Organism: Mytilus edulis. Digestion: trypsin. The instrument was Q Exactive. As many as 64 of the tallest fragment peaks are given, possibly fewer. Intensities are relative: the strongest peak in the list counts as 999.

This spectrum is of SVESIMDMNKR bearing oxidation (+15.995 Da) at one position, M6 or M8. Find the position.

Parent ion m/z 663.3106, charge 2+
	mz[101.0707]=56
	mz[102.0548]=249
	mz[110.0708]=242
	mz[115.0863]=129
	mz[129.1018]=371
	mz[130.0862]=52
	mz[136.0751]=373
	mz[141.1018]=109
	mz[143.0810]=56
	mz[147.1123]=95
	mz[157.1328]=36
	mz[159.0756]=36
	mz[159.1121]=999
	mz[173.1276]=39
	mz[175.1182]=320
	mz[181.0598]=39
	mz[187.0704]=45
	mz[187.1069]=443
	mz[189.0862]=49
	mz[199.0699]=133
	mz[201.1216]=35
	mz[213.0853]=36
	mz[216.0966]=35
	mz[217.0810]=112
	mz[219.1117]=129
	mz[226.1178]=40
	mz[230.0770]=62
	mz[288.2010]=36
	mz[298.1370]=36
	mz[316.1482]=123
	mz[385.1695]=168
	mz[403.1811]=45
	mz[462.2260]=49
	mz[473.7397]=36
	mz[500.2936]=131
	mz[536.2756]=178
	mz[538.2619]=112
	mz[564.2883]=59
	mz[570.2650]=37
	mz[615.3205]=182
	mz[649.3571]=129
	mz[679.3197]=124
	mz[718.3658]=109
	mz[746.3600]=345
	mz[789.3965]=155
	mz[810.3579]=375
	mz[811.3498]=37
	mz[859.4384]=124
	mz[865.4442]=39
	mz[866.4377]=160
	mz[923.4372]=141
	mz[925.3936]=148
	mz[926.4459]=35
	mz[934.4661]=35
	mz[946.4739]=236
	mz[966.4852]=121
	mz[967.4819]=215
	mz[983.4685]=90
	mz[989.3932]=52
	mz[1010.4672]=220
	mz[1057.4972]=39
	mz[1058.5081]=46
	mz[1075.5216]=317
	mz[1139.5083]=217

The location is M8: SVESIMDM[Oxidation]NKR. On the basis of y4+ at 564.2883 and y5+ at 679.3197, the site that fits is M8, not M6.

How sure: near certain, 99%
Assignments:
- immonium E, 102.0548
- a2+, 159.1121
- y1+, 175.1182
- b2+, 187.1069
- b3-H2O+, 298.1370
- b3+, 316.1482
- b4-H2O+, 385.1695
- b4+, 403.1811
- y7++, 462.2260
- y4-CH4SO+, 500.2936
- y9-CH4SO++, 538.2619
- y4+, 564.2883
- y9++, 570.2650
- y5-CH4SO+, 615.3205
- y5+, 679.3197
- y6-CH4SO+, 746.3600
- y6+, 810.3579
- y7-CH4SO+, 859.4384
- y7+, 923.4372
- y8-CH4SO+, 946.4739
- y8+, 1010.4672
- y9-CH4SO+, 1075.5216
- y9+, 1139.5083